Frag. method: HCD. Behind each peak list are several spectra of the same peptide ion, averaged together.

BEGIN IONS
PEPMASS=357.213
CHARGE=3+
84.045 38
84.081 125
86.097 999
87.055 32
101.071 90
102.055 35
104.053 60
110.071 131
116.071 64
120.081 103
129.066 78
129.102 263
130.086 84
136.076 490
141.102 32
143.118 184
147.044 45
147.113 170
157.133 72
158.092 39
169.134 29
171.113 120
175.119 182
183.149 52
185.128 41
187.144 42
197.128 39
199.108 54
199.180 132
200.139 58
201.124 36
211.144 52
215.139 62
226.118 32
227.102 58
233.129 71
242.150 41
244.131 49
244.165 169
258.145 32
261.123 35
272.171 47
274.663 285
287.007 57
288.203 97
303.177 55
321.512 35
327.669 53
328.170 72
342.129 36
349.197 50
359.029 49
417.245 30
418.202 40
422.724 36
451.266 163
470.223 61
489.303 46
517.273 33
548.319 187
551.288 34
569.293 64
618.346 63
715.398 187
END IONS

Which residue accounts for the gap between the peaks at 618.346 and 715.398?
The gap equals 97.052 and corresponds to proline (P), which has a residue mass of 97.053.

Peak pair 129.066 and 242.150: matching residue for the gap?
The gap amounts to 113.084; the matching residue is leucine or isoleucine (L/I) at residue mass 113.084.

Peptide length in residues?
Its length is 10 residues.

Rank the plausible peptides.
  AGLLPEDKVK, secure, 99%

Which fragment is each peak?
- immonium E-H2O, 84.05
- immonium K-NH3, 84.08
- immonium L/I, 86.10
- a2, 101.07
- immonium E, 102.06
- b2, 129.07
- y1-H2O, 129.10
- y1-NH3, 130.09
- y1, 147.11
- b3, 242.15
- internal-PED, 342.13
- y6-H2O²⁺, 349.20
- internal-PEDK, 470.22
- y4, 489.30
- internal-PEDKV, 569.29
- y5, 618.35
- y6, 715.40

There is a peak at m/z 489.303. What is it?
The m/z 489.303 peak is y4, meaning the last 4 residues (DKVK), charge 1+.